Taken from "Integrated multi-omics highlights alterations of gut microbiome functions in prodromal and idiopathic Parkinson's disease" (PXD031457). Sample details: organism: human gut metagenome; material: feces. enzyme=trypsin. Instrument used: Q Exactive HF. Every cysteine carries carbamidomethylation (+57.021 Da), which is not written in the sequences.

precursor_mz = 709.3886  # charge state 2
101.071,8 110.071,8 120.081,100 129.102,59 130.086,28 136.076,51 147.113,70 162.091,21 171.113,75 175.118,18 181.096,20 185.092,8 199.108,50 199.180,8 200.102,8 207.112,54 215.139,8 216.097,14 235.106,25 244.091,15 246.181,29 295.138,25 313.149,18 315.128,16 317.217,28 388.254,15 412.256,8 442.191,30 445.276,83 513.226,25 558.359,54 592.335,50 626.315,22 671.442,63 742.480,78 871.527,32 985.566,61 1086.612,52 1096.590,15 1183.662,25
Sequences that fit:
* FSPTNEALIGAAVK, 99%
Theoretical neutral mass: 1416.7613 Da
Cleavages seen: 12 of 13
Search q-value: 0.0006
Precursor neutral mass: 1416.763 Da
Labelled peaks:
101.071,8(none) 110.071,8(none) 120.081,100(F immonium) 129.102,59(y1-H2O) 130.086,28(y1-NH3) 136.076,51(none) 147.113,70(y1) 162.091,21(none) 171.113,75(internal IG) 175.118,18(none) 181.096,20(internal PT-H2O) 185.092,8(internal SP) 199.108,50(internal PT) 199.180,8(none) 200.102,8(internal GAA) 207.112,54(a2) 215.139,8(none) 216.097,14(internal TN) 235.106,25(b2) 244.091,15(internal NE) 246.181,29(y2) 295.138,25(internal PTN-H2O) 313.149,18(internal PTN) 315.128,16(internal NEA) 317.217,28(y3) 388.254,15(y4) 412.256,8(none) 442.191,30(internal PTNE) 445.276,83(y5) 513.226,25(internal PTNEA) 558.359,54(y6) 592.335,50(y12^2+) 626.315,22(internal PTNEAL) 671.442,63(y7) 742.480,78(y8) 871.527,32(y9) 985.566,61(y10) 1086.612,52(y11) 1096.590,15(none) 1183.662,25(y12)